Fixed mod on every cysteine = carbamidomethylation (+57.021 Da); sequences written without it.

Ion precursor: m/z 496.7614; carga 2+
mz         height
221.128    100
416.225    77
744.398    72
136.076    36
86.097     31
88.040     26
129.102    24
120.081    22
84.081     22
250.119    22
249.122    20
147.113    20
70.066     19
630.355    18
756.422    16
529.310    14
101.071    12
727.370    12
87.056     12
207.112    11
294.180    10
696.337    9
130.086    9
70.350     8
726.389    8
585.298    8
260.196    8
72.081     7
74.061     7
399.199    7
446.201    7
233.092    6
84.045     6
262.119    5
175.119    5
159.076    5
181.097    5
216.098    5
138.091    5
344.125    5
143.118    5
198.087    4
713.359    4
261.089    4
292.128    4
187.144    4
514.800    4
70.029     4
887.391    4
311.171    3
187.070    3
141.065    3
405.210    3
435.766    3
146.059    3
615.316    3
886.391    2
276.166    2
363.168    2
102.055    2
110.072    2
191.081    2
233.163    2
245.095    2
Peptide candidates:
- TFNTIPGSR (almost certain)
Formula: C43H69N13O14
Calculated mass: 991.5087 Da
Precursor mass error: -0.4 ppm
Bonds covered: 5 of 8
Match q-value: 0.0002
Order not shown by the fragments: T1-F2, P6-S8
Labelled peaks: 70.07 Imm-P, 74.06 a1, 86.10 Imm-L/I, 87.06 Imm-N, 120.08 Imm-F, 175.12 y1, 198.09 int. NT-H2O, 216.10 int. NT, 221.13 a2, 249.12 b2, 262.12 int. FN, 363.17 b3, 399.20 y4-NH3, 416.23 y4, 446.20 b4-H2O, 529.31 y5, 630.36 y6, 713.36 b7-H2O, 726.39 y7-H2O, 727.37 y7-NH3, 744.40 y7

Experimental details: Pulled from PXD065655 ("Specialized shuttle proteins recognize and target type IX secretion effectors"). Sample origin: Flavobacterium johnsoniae. Sample conditions: strain: CJ1827 (streptomycin-resistant derivative of ATCC 17061); material: cell lysate; medium: Casitone Yeast Extract (CYE); extract: anti-GFP co-immunoprecipitation after DSSO cross-linking. Digestion: trypsin. The measurements were made on Q Exactive Plus. These are deconvoluted peaks, so an ion of higher charge, the precursor included, can appear at its 1+ m/z.